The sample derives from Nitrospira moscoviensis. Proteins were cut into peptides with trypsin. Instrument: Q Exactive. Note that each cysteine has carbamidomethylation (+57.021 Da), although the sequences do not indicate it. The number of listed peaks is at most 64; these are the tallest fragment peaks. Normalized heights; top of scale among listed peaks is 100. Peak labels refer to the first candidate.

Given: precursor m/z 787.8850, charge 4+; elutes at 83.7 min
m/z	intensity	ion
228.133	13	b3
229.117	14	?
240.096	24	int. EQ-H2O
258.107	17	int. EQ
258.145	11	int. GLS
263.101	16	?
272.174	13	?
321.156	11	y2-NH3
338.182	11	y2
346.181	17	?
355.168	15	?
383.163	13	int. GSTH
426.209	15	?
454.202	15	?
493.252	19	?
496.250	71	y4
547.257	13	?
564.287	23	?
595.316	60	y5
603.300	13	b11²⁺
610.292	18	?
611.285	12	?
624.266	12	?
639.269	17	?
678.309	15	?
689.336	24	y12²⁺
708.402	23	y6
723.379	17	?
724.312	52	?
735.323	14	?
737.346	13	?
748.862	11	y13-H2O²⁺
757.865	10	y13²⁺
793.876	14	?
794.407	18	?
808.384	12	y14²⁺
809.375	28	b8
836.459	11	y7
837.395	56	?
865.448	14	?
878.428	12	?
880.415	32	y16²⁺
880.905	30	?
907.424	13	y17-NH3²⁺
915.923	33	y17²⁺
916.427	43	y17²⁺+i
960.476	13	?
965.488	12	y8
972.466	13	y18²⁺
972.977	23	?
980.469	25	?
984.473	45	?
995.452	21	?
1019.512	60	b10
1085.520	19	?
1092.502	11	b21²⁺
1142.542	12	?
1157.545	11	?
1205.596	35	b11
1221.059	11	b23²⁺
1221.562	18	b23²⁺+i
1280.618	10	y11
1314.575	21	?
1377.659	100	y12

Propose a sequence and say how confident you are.
GLGLSDHEPLWLAGSTHPGEEEQLVSAYR
Certainty: confident